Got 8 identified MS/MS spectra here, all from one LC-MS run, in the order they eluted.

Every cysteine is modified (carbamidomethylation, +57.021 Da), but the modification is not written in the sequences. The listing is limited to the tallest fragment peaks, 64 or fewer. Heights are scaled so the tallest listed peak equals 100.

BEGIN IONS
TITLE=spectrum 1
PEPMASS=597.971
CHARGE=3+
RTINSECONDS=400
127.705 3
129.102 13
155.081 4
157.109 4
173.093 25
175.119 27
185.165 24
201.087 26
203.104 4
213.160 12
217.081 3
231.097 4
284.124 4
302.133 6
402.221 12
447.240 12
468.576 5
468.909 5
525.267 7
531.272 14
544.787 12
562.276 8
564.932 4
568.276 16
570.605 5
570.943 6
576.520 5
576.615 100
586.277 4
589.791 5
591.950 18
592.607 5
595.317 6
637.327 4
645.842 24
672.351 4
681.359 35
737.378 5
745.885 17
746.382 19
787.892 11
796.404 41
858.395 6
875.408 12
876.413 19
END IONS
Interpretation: AETEATTTEHRPHRR 90%
Explained intensity: 48%; Backbone bonds with an ion: 7 of 14; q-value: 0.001; Protein's organism: Nasonia vitripennis; Order taken from the database: A1-E2, T8-R14
Assigned peaks:
y(1)-H2O: 157.11
a(2): 173.09
y(1): 175.12
b(2): 201.09
internal TT: 203.10
internal ET: 231.10
b(3)-H2O: 284.12
b(3): 302.13
y(13)(3+): 531.27
y(8)(2+): 544.79
y(9)(2+): 595.32
y(10)-NH3(2+): 637.33
y(10)(2+): 645.84
y(11)-H2O(2+): 672.35
y(11)(2+): 681.36
y(12)-NH3(2+): 737.38
y(12)(2+): 745.89
y(12)(2+) isotope: 746.38
y(13)-NH3(2+): 787.89
y(13)(2+): 796.40

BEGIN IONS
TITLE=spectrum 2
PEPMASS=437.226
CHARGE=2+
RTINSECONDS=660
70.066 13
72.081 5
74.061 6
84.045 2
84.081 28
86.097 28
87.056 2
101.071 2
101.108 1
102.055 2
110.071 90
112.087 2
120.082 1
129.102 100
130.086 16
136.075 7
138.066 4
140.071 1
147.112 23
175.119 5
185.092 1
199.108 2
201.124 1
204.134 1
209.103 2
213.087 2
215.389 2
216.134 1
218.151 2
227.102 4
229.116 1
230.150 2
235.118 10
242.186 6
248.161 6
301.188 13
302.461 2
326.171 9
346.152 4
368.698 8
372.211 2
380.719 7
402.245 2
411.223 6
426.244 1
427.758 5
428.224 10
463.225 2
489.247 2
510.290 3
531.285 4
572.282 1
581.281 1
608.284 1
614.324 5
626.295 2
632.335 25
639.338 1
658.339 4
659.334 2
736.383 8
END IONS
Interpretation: HPEVYTK 99%
Explained intensity: 73%; Backbone bonds with an ion: 6 of 6; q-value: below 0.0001; Order taken from the database: none
Assigned peaks:
imm(P): 70.07
imm(V): 72.08
imm(T): 74.06
imm(E-H2O): 84.05
imm(K-NH3): 84.08
imm(K): 101.11
imm(E): 102.06
imm(H): 110.07
y(1)-H2O: 129.10
y(1)-NH3: 130.09
imm(Y): 136.08
y(1): 147.11
internal PE-CO: 199.11
internal EV-CO: 201.12
internal PE: 227.10
internal EV: 229.12
y(2)-H2O: 230.15
b(2): 235.12
y(2): 248.16
internal PEV: 326.17
b(3)-H2O: 346.15
y(6)(2+): 368.70
y(3): 411.22
prec-H2O(2+): 428.22
b(4): 463.23
y(4): 510.29
b(5)-H2O: 608.28
b(5): 626.30
y(5): 639.34
y(6): 736.38

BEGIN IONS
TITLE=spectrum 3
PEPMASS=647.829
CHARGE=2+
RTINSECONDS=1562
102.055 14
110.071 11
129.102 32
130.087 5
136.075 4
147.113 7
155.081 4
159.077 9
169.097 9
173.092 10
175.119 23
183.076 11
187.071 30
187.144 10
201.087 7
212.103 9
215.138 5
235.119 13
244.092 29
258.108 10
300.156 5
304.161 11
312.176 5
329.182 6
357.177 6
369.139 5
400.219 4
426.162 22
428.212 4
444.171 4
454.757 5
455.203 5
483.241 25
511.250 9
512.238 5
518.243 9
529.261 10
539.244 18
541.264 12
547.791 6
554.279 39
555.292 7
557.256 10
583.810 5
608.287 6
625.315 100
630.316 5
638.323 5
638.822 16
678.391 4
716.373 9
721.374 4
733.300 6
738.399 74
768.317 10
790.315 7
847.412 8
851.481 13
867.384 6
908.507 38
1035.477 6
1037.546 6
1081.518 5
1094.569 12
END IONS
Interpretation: EAGEGLIAAGNHR 99%
Explained intensity: 70%; Backbone bonds with an ion: 10 of 12; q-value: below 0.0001; Order taken from the database: E1-A2, G10-N11
Assigned peaks:
a(1): 102.06
imm(H): 110.07
internal GE-CO: 159.08
a(2): 173.09
y(1): 175.12
b(2)-H2O: 183.08
internal GE: 187.07
b(2): 201.09
internal GEG: 244.09
b(3): 258.11
internal EGL: 300.16
y(2): 312.18
internal GEGL: 357.18
b(4)-H2O: 369.14
b(5)-H2O: 426.16
b(5): 444.17
y(9)(2+): 454.76
y(4): 483.24
a(6): 529.26
b(6)-H2O: 539.24
y(11)(2+): 547.79
y(5): 554.28
b(6): 557.26
y(6)-NH3: 608.29
y(6): 625.32
prec-H2O(2+): 638.82
y(7)-NH3: 721.37
y(7): 738.40
y(8): 851.48
y(9): 908.51
y(10): 1037.55
y(11): 1094.57

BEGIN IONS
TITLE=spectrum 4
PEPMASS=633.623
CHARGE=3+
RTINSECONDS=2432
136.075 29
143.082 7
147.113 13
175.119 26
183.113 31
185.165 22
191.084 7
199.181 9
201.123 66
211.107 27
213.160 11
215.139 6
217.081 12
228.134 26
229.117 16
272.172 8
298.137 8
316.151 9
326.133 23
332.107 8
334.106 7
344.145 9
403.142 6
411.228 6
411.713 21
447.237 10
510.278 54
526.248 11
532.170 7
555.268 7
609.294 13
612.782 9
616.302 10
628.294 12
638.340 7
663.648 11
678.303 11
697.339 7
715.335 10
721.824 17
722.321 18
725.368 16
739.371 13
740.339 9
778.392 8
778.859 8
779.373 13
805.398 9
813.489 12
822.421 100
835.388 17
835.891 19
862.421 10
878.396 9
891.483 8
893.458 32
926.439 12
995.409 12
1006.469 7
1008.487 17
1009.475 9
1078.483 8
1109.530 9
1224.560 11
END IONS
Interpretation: EVDLSMDTDAPSQPTHR 99%
Explained intensity: 57%; Backbone bonds with an ion: 13 of 16; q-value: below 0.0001; Order taken from the database: E1-V2, P14-H16
Assigned peaks:
y(1): 175.12
a(2): 201.12
b(2)-H2O: 211.11
internal DT: 217.08
b(2): 229.12
a(3): 316.15
b(3)-H2O: 326.13
internal DTD: 332.11
internal SMD: 334.11
b(3): 344.15
internal DTDA: 403.14
y(7)(2+): 411.71
y(8)(2+): 447.24
y(4): 510.28
b(5)-H2O: 526.25
y(10)(2+): 555.27
y(11)(2+): 612.78
y(5): 638.34
y(12)(2+): 678.30
y(13)(2+): 721.82
y(13)(2+) isotope: 722.32
y(6): 725.37
y(7)-NH3: 805.40
y(7): 822.42
y(8): 893.46
y(9): 1008.49
y(10): 1109.53
y(11): 1224.56

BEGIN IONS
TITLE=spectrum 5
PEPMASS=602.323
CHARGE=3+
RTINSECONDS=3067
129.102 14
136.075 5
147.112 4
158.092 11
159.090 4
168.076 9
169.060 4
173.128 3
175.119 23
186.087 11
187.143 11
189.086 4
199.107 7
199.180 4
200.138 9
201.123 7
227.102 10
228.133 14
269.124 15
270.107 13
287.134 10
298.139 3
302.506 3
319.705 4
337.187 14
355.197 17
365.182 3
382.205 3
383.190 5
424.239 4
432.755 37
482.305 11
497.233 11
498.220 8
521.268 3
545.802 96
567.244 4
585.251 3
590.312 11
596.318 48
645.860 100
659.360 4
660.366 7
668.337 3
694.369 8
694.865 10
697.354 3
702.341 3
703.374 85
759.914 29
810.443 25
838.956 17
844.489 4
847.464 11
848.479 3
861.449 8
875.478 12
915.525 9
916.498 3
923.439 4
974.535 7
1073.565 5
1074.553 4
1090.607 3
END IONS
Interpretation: QGTLDSLPEPERPPLR 99%
Explained intensity: 75%; Backbone bonds with an ion: 10 of 15; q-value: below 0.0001; Protein's organism: Nasonia vitripennis; Order taken from the database: S6-L7, P8-E9, P10-E11, P13-L15
Assigned peaks:
a(2): 158.09
b(2)-H2O: 168.08
b(2)-NH3: 169.06
internal SL-CO: 173.13
y(1): 175.12
b(2): 186.09
internal PE-CO: 199.11
internal SL: 201.12
internal PE: 227.10
b(3)-H2O: 269.12
b(3)-NH3: 270.11
b(3): 287.13
y(5)(2+): 319.71
b(4)-H2O: 382.21
b(4)-NH3: 383.19
y(7)-NH3(2+): 424.24
y(7)(2+): 432.76
y(4): 482.31
b(5)-H2O: 497.23
b(5)-NH3: 498.22
y(9)(2+): 545.80
b(6)-NH3: 585.25
prec-H2O(3+): 596.32
y(11)(2+): 645.86
y(12)-H2O(2+): 694.37
y(12)-NH3(2+): 694.87
b(7)-H2O: 697.35
b(13)-NH3(2+): 702.34
y(12)(2+): 703.37
y(13)(2+): 759.91
y(14)(2+): 810.44
y(15)(2+): 838.96
b(9)-H2O: 923.44
y(9)-NH3: 1073.57

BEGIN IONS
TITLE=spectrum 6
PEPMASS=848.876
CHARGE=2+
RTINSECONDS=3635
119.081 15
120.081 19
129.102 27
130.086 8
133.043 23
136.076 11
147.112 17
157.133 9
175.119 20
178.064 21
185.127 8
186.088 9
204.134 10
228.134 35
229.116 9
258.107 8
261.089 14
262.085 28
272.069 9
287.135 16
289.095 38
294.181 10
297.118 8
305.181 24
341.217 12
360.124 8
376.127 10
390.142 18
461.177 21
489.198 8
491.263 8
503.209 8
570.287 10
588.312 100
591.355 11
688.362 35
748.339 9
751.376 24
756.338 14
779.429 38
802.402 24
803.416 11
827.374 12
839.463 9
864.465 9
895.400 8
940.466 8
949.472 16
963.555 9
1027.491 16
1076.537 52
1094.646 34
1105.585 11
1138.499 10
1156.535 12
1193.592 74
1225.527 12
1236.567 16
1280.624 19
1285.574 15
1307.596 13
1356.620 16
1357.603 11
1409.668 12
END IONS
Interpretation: TCQACPDIYPWTGK 99%
Explained intensity: 35%; Backbone bonds with an ion: 11 of 13; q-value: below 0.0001; Order taken from the database: T1-C2, P6-D7
Assigned peaks:
y(1)-H2O: 129.10
y(1)-NH3: 130.09
imm(C(cam)): 133.04
imm(Y): 136.08
y(1): 147.11
y(2): 204.13
b(2): 262.09
y(3): 305.18
b(3): 390.14
b(4): 461.18
y(4): 491.26
y(5): 588.31
y(6): 751.38
y(7): 864.47
y(9): 1076.54
y(10): 1236.57
y(11): 1307.60
Likely also present: INLAEESLAWEHER [z=2] - y(1) 175.12, b(2) 228.13, b(3) 341.22, y(5) 756.34, y(6) 827.37, y(7) 940.47, y(8) 1027.49, y(9) 1156.54, y(10) 1285.57, y(11) 1356.62

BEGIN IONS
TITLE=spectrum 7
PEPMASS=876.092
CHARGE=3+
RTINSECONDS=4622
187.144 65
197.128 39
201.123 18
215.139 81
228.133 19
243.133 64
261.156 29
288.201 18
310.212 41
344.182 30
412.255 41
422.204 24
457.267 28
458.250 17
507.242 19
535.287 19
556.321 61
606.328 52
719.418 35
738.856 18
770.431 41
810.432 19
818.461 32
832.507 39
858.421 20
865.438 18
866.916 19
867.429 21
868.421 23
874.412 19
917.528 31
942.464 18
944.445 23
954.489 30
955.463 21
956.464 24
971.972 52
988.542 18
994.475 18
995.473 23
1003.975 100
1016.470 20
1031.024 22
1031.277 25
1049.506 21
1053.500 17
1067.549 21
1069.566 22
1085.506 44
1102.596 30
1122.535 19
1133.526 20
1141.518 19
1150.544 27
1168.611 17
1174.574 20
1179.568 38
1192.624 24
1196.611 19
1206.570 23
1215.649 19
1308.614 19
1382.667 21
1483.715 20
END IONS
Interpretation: ITLEYPDEDDDKCTVIIALM(ox)QK 90%
Explained intensity: 44%; Backbone bonds with an ion: 10 of 21; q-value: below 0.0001; Protein's organism: Nasonia vitripennis; Order taken from the database: I1-T2, L3-E4, D7-K12, C13-V15, M20-K22
Assigned peaks:
a(2): 187.14
b(2)-H2O: 197.13
b(2): 215.14
b(3)-H2O: 310.21
internal TLE: 344.18
y(3): 422.20
b(4): 457.27
internal TLEY: 507.24
y(4): 535.29
y(5): 606.33
y(6): 719.42
y(7): 832.51
y(16)(2+): 955.46
y(17)-CH4SO(2+): 971.97
y(17)-NH3(2+): 995.47
y(17)(2+): 1003.98
y(18)-CH4SO(2+): 1053.50
y(18)(2+): 1085.51
y(19)-NH3(2+): 1141.52
y(20)-CH4SO(2+): 1174.57
y(10): 1192.62
y(20)(2+): 1206.57

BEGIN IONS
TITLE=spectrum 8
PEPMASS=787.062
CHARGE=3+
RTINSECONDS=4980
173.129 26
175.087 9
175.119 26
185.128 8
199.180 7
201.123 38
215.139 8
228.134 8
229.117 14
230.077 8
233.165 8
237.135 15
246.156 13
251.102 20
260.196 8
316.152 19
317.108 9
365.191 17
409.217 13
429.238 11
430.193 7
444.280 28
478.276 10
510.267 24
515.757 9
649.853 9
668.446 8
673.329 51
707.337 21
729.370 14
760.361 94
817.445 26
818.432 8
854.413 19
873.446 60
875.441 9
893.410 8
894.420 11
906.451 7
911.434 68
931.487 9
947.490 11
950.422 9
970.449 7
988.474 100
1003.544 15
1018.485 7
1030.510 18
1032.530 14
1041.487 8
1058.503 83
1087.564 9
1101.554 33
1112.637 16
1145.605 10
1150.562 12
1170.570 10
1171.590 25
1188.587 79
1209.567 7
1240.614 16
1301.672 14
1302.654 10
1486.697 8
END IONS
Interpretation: VHQINDFGFISLDLSYTYAR 99%
Explained intensity: 71%; Backbone bonds with an ion: 16 of 19; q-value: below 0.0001; Order taken from the database: V1-H2, N5-F7
Assigned peaks:
internal IS-CO: 173.13
y(1): 175.12
internal IS: 201.12
internal IN: 228.13
internal LD: 229.12
internal ND: 230.08
b(2): 237.14
y(2): 246.16
internal SY: 251.10
internal SLD: 316.15
b(3): 365.19
y(3): 409.22
b(4): 478.28
y(4): 510.27
y(5): 673.33
y(6): 760.36
b(7): 854.41
y(7): 873.45
b(8): 911.43
y(8): 988.47
a(9): 1030.51
b(9)-NH3: 1041.49
b(9): 1058.50
y(9): 1101.55
y(10)-H2O: 1170.57
b(10): 1171.59
y(10): 1188.59
b(11)-H2O: 1240.61
y(11): 1301.67

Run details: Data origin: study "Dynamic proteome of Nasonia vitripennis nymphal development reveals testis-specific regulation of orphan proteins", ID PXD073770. organism=Nasonia vitripennis. Proteins were digested with trypsin. The instrument was Q Exactive HF.